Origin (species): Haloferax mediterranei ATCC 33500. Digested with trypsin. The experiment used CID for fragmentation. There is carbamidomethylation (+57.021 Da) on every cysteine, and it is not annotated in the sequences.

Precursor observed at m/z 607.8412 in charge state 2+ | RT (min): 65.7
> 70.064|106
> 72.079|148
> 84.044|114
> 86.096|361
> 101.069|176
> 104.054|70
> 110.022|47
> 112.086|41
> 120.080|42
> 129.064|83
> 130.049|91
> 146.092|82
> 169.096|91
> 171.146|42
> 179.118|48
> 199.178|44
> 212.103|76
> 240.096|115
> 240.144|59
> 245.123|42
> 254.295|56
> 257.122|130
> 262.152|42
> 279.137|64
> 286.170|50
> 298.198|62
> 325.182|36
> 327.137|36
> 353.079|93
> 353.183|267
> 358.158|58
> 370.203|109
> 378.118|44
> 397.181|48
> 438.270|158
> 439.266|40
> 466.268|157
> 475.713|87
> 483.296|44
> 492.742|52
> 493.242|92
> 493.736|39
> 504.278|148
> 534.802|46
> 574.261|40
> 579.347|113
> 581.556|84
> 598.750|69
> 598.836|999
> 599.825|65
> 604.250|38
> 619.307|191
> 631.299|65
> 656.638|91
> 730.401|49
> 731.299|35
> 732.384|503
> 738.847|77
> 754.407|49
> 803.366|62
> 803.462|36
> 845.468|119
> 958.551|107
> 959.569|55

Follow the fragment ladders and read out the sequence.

The precursor's neutral mass is 1213.668 Da, given m/z 607.8412 and charge 2+.

Beginning at water plus a proton (19.018), read the y ions from the C-terminus:
y2 262.152: +243.134 = possibly D + K, or R + S
y4 504.278: +242.126 = possibly E + L/I, or K + N
y5 619.307: +115.029 = D
y6 732.384: +113.077 = L/I
y7 845.468: +113.084 = L/I
y8 958.551: +113.083 = L/I
The whole peptide (MH+) lies 256.12 above the last y ion, matching perhaps Q + Q

b ladder as read from the N-terminus, with a proton (1.007) as the base:
b2 257.122: +256.115 = perhaps Q + Q
b3 370.203: +113.081 = L/I
b4 483.296: +113.093 = L/I

Combined: <gap 256.115>LLLD<gap 242.126><gap 243.134>. These steps give only the mass of each gap. I and L are not distinguished.

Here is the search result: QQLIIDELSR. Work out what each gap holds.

256.115 Da is QQ, whose residues add up to 256.117.
242.126 Da is EL, whose residues add up to 242.127.
243.134 Da is SR, whose residues add up to 243.133.
The whole peptide comes to 1213.667 Da, against 1213.668 measured.

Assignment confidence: 0.99
Annotation: 84.044 imm. E-H2O, 86.096 imm. L/I, 101.069 a1, 112.086 imm. R-NH3, 240.096 b2-NH3, 245.123 y2-NH3, 257.122 b2, 262.152 y2, 353.183 b3-NH3, 358.158 int(IDE), 370.203 b3, 466.268 b4-NH3, 483.296 b4, 504.278 y4, 534.802 y9-H2O++, 579.347 b5-NH3, 598.836 prec-H2O++, 619.307 y5, 732.384 y6, 845.468 y7, 958.551 y8